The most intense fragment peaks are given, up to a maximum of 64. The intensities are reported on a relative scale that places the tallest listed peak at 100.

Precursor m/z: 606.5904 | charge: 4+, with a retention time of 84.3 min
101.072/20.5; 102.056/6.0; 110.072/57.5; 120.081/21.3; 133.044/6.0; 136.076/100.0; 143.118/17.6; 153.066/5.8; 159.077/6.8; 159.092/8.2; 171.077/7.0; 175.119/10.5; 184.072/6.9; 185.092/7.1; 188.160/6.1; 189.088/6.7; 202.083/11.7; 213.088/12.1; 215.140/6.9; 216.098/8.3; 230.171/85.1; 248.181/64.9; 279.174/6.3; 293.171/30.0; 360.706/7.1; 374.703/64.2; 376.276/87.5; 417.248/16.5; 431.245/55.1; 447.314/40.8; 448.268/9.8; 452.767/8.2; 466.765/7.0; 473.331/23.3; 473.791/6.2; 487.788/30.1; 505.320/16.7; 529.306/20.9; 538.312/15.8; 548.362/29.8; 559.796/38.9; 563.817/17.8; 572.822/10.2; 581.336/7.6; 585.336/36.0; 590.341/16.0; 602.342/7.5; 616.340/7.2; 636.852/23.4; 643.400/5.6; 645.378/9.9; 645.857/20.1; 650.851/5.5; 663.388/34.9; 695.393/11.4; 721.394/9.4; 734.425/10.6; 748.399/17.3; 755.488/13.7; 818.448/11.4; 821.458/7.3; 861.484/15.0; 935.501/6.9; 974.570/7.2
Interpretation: (tmt)-FAHYIITSQVVNSADTAK(tmt) - very high
Formula: C104[13C]8H177N25[15N]2O32
Precursor error: +2.6 ppm
Share of listed intensity explained: 70%
Organism: Bos taurus
Order taken from the database: F1-H3, S8-Q9
Labelled peaks: y1 +K(tmt) at 376.276, y2 +A at 447.314, y3 +T at 548.362, y4 +D at 663.388, y5 +A at 734.425, y6 +S at 821.458, y7 +N at 935.501, b3 +(tmt)-FAH at 585.336, b3++ at 293.171, b4 +Y at 748.399, b4++ at 374.703, b5 +I at 861.484, b5++ at 431.245, b6 +I at 974.570, b6++ at 487.788, b7++ +T at 538.312, b9++ +SQ at 645.857, b10++ +V at 695.393, y4-H2O at 645.378, b7-H2O++ at 529.306, b8-H2O++ at 572.822, b9-H2O++ at 636.852, SA internal at 159.077, TS-H2O internal at 171.077, NS-H2O internal at 184.072, TS internal at 189.088, NS internal at 202.083, IT internal at 215.140, SQ internal at 216.098, immonium Q at 101.072, immonium H at 110.072, immonium F at 120.081, immonium Y at 136.076, intact tag at 230.171

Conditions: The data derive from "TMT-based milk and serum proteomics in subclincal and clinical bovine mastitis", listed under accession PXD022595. Species of origin: Bos taurus. Conditions of this sample: material: serum. Protease for the digest: trypsin. Run on Q Exactive.